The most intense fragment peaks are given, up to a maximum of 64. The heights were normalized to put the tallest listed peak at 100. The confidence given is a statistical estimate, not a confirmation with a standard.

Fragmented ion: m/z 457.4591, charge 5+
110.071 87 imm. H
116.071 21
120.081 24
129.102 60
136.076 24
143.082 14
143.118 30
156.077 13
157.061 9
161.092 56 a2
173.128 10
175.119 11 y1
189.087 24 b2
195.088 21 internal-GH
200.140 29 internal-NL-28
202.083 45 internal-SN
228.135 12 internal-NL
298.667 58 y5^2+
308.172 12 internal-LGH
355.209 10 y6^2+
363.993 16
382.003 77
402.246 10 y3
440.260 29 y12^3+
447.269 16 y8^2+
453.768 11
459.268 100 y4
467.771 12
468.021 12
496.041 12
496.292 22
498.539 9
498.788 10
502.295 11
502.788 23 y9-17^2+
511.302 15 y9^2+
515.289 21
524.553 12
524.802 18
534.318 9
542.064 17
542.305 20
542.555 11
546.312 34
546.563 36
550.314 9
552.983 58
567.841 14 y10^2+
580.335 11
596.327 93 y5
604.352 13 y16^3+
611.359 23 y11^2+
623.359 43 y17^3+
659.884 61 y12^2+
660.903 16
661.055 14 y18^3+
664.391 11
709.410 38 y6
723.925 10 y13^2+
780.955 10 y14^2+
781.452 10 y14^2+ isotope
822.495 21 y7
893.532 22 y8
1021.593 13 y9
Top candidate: TSNLGHLNKPSIQALIHGLNR [confident]
Precursor mass error: -0.7 ppm

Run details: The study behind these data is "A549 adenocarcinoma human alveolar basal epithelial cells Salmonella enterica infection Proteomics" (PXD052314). The study's record names Escherichia coli and Homo sapiens. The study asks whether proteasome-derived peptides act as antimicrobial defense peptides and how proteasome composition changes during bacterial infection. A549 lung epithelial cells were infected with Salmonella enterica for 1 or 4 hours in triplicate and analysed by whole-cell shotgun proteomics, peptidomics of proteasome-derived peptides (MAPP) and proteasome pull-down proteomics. Protease digestion: not performed. Mass spectrometer Orbitrap Exploris 480, fragmentation HCD.